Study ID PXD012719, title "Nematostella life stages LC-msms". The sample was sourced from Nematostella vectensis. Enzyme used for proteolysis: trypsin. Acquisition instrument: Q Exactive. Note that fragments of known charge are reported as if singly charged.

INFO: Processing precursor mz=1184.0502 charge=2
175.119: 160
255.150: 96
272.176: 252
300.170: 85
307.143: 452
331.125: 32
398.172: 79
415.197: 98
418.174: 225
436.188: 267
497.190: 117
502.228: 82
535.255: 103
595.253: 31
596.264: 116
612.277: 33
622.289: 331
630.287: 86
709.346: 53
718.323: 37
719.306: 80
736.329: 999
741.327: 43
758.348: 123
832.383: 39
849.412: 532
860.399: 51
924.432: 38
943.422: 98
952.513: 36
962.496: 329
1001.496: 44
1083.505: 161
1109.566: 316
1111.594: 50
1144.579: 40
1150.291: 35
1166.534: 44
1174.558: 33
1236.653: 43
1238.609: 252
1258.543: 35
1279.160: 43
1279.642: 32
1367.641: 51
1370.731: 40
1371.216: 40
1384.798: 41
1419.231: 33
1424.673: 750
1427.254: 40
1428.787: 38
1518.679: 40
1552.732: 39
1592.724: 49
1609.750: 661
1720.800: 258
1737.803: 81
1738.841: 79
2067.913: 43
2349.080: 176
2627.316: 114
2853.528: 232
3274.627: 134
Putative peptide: WLDSQQGQGEEFLINSVEC(cam)K
Assignment confidence: 99%
Molecular formula: C102H155N27O36S
Theoretical neutral mass: 2366.0849 Da
Protein: Aldehyde dehydrogenase domain-containing protein (NEMVEDRAFT_v1g235302, A7SDD6)
Location: 816-835
Protein's organism: Nematostella vectensis
Neutral mass: 2366.086 Da
Annotation:
175.119: 160 ?
255.150: 96 ?
272.176: 252 a2
300.170: 85 b2
307.143: 452 y2
331.125: 32 DSQ internal
398.172: 79 ?
415.197: 98 b3
418.174: 225 y3-H2O
436.188: 267 y3
497.190: 117 ?
502.228: 82 b4
535.255: 103 y4
595.253: 31 ?
596.264: 116 ?
612.277: 33 b5-H2O
622.289: 331 y5
630.287: 86 b5
709.346: 53 ?
718.323: 37 y6-H2O
719.306: 80 y6-NH3
736.329: 999 y6
741.327: 43 b6-NH3
758.348: 123 b6
832.383: 39 y7-NH3
849.412: 532 y7
860.399: 51 y15-H2O^2
924.432: 38 y16-H2O^2
943.422: 98 b8
952.513: 36 ?
962.496: 329 y8
1001.496: 44 ?
1083.505: 161 ?
1109.566: 316 y9
1111.594: 50 ?
1144.579: 40 ?
1150.291: 35 ?
1166.534: 44 ?
1174.558: 33 ?
1236.653: 43 ?
1238.609: 252 y10
1258.543: 35 b11
1279.160: 43 ?
1279.642: 32 ?
1367.641: 51 y11
1370.731: 40 ?
1371.216: 40 ?
1384.798: 41 ?
1419.231: 33 ?
1424.673: 750 y12
1427.254: 40 ?
1428.787: 38 ?
1518.679: 40 b13
1552.732: 39 y13
1592.724: 49 y14-NH3
1609.750: 661 y14
1720.800: 258 y15-NH3
1737.803: 81 y15
1738.841: 79 ?
2067.913: 43 y18
2349.080: 176 ?
2627.316: 114 ?
2853.528: 232 ?
3274.627: 134 ?